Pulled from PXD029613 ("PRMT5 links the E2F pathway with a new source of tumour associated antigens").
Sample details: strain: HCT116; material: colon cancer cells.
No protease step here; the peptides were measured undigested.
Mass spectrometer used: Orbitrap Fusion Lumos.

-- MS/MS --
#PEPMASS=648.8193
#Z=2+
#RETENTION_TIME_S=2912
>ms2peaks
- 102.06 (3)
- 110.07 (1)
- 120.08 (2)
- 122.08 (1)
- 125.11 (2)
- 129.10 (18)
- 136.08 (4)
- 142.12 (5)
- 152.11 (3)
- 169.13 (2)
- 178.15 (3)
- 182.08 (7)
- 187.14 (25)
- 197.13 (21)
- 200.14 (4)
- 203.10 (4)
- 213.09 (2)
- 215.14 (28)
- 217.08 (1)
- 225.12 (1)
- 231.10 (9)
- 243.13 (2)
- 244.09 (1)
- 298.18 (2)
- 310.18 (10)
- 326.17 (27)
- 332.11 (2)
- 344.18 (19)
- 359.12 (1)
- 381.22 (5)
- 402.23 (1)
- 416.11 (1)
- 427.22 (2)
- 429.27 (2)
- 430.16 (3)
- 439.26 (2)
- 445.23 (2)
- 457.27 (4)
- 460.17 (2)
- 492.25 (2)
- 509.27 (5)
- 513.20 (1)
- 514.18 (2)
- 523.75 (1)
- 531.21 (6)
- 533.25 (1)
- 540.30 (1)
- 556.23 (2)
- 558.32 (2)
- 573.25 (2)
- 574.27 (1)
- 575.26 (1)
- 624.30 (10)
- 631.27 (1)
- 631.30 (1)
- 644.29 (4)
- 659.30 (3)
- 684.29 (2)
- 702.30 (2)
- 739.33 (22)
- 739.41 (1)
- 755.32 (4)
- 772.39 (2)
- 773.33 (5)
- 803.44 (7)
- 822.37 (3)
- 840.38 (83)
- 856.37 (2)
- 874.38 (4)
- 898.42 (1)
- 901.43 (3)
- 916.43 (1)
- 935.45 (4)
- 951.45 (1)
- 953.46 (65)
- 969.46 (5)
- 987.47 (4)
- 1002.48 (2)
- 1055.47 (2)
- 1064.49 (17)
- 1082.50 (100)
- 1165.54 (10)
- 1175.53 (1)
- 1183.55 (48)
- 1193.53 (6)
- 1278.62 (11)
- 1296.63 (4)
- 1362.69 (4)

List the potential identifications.
LTELTDDQAKY
Match probability: 0.99

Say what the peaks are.
immonium E (102.06), immonium Y (136.08), y1 (182.08), a2 (187.14), b2-H2O (197.13), internal AK (200.14), internal TE-CO (203.10), internal TE-H2O (213.09), b2 (215.14), internal TD (217.08), internal EL-H2O (225.12), internal TE (231.10), internal EL (243.13), internal DQ (244.09), y2 (310.18), b3-H2O (326.17), internal TDD (332.11), b3 (344.18), internal DDQ (359.12), y3 (381.22), a4 (429.27), internal DDQA (430.16), b4-H2O (439.26), internal TELT (445.23), b4 (457.27), internal TDDQ (460.17), y4-NH3 (492.25), y4 (509.27), b5-H2O (540.30), b5 (558.32), y5 (624.30), y6 (739.33), y7-H2O (822.37), y7 (840.38), b8-H2O (898.42), b8 (916.43), y8-H2O (935.45), y8 (953.46), b9-H2O (969.46), b9 (987.47), y9-H2O (1064.49), y9 (1082.50), y10-H2O (1165.54), y10 (1183.55), prec (1296.63)

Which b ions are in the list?
b2, b3, b4, b5, b8 and b9.

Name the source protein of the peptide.
S-adenosylhomocysteine hydrolase-like protein 1 (AHCYL1, O43865), residues 504 to 514.

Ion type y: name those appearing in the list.
y1, y2, y3, y4, y5, y6, y7, y8, y9 and y10.

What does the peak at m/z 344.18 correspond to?
The signal at m/z 344.18 corresponds to b3, namely the first 3 residues (LTE), charge 1+.